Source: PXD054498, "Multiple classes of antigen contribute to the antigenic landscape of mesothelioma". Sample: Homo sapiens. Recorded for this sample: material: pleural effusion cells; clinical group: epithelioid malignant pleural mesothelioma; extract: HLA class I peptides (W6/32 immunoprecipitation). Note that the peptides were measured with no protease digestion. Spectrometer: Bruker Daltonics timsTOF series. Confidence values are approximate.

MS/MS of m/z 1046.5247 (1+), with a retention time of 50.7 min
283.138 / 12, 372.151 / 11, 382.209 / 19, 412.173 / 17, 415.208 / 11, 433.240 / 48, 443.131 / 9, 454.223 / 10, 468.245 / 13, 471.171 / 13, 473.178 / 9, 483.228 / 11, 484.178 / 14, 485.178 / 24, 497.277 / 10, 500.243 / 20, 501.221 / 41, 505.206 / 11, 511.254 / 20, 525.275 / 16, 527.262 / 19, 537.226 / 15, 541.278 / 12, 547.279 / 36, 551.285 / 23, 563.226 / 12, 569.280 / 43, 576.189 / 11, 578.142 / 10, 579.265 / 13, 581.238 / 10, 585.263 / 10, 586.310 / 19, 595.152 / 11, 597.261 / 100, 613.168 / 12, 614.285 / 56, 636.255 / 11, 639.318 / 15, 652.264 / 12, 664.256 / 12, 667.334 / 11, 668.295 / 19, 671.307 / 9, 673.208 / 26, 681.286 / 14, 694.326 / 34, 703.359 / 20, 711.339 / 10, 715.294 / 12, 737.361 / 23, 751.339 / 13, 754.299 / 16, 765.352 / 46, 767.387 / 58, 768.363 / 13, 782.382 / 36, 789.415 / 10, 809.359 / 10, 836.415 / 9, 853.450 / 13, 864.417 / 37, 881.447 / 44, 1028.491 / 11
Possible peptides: {"WAIENPAVF": "very strong, 99%"}
PTMs: none
Elemental formula: C51H71N11O13
Calculated monoisotopic mass: 1045.5233 Da
Precursor mass error: -5.6 ppm
Matched intensity: 43%
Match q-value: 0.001
From protein: Protein-lysine N-methyltransferase EEF2KMT (EEF2KMT, Q96G04)
Location: 148-156
Neutral mass: 1045.517 Da
Residues whose order the peaks leave open: W1-A2, I3-E4
Peak assignments:
283.138  NPA internal
382.209  NPAV internal
412.173  ENPA internal
433.240  y(4)
454.223  IENP internal
500.243  b(4)
547.279  y(5)
597.261  b(5)-NH3
614.285  b(5)
694.326  b(6)-NH3
711.339  b(6)
765.352  b(7)-NH3
782.382  b(7)
789.415  y(7)
853.450  a(8)
864.417  b(8)-NH3
881.447  b(8)
1028.491  parent-H2O